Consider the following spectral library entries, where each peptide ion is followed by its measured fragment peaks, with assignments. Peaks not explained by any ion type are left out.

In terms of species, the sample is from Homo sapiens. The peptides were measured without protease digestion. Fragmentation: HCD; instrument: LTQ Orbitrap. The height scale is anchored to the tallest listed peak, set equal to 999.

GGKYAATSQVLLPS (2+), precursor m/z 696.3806
1189.65 229 = b12
1172.64 43 = b12-H2O 13C
1171.65 38 = b12-H2O
1076.57 168 = b11
1058.57 38 = b11-H2O
963.48 126 = b10
935.49 27 = a10
864.42 89 = b9
649.33 42 = b7
631.32 20 = b7-H2O
548.28 34 = b6
482.25 39 = b10++
477.25 42 = b5
423.71 25 = b9-H2O++
316.18 78 = y3
211.14 27 = internal LP
203.10 999 = y2
136.07 31 = imm Y
How sure: 0.99

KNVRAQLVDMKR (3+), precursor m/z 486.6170
1155.63 46 = b10
1024.58 25 = b9
1007.55 19 = b9-NH3
960.52 34 = y8
909.56 18 = b8
810.49 44 = b7
793.46 47 = b7-NH3
761.43 52 = y6
697.40 25 = b6
680.38 37 = b6-NH3
665.37 999 = y11++
656.86 103 = y11-NH3++
656.37 15 = y11-H2O++
648.35 184 = y5
608.35 213 = y10++
599.84 25 = y10-NH3++
558.82 41 = y9++
549.28 253 = y4
532.25 19 = y4-NH3
513.30 40 = b9++ 13C
512.80 32 = b9++
504.28 32 = b9-NH3++
480.94 546 = precursor-NH3+++
480.61 30 = precursor-H2O+++
455.28 38 = b8++
446.77 18 = b8-NH3++
434.25 187 = y3
405.75 51 = b7++
397.23 52 = b7-NH3++
381.22 16 = y6++
349.21 35 = b6++
340.69 73 = b6-NH3++
324.68 21 = y5++
303.21 15 = y2
226.12 24 = b2-NH3
217.63 21 = y3++
175.12 152 = y1
How sure: 0.99